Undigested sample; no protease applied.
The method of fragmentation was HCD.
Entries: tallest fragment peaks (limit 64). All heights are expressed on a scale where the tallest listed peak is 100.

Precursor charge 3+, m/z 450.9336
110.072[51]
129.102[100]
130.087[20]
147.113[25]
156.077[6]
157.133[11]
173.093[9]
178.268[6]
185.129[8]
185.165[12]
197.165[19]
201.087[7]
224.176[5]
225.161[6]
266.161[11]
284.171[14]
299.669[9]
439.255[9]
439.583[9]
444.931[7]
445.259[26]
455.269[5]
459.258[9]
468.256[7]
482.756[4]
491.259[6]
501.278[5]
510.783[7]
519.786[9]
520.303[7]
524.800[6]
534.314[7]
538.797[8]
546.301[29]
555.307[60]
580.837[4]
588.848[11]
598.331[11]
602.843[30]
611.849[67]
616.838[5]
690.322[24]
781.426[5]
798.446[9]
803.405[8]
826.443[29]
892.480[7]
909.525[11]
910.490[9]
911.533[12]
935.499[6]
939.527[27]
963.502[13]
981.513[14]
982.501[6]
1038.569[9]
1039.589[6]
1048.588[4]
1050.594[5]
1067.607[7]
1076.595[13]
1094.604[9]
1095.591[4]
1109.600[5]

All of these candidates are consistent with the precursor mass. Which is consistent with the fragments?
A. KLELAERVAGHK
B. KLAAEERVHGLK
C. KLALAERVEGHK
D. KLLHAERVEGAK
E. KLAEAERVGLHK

Candidate E: KLAEAERVGLHK.

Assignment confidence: confident, 99%
Identified fragments:
imm(H): 110.072
y1-H2O: 129.102
y1-NH3: 130.087
y1: 147.113
int. LA-CO: 157.133
int. AE-CO: 173.093
int. LA: 185.129
int. AE: 201.087
b2-H2O: 224.176
b2-NH3: 225.161
y2-H2O: 266.161
y2: 284.171
parent-H2O(3+): 444.931
parent-NH3(3+): 445.259
y8(2+): 455.269
y9-H2O(2+): 510.783
y9(2+): 519.786
b10(2+): 534.314
y10-H2O(2+): 546.301
y10(2+): 555.307
b11(2+): 602.843
y11(2+): 611.849
b7-NH3: 781.426
b7: 798.446
y8: 909.525
y9: 1038.569
b10-NH3: 1050.594
y10: 1109.600